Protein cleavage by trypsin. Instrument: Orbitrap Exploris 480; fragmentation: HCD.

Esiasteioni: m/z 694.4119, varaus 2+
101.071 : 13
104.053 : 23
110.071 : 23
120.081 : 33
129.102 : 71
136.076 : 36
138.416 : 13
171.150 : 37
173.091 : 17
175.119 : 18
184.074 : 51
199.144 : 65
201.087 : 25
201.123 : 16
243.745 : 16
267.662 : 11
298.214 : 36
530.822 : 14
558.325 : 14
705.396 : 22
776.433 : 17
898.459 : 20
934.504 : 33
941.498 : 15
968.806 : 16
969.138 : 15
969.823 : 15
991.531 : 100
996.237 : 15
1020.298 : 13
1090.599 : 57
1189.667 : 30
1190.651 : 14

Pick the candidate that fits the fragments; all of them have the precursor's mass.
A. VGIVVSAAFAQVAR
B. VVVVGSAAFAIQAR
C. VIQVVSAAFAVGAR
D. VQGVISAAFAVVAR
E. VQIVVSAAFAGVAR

Option B: VVVVGSAAFAIQAR. For the b and y ions, the match counts are 1 for A, 10 for B, 1 for C, 1 for D and 1 for E.

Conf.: 0.90
Peak labels:
| m/z | ion |
|---|---|
| 101.071 | imm Q |
| 120.081 | imm F |
| 171.150 | a2 |
| 175.119 | y1 |
| 199.144 | b2 |
| 298.214 | b3 |
| 558.325 | y5 |
| 705.396 | y6 |
| 776.433 | y7 |
| 934.504 | y9 |
| 991.531 | y10 |
| 1090.599 | y11 |
| 1189.667 | y12 |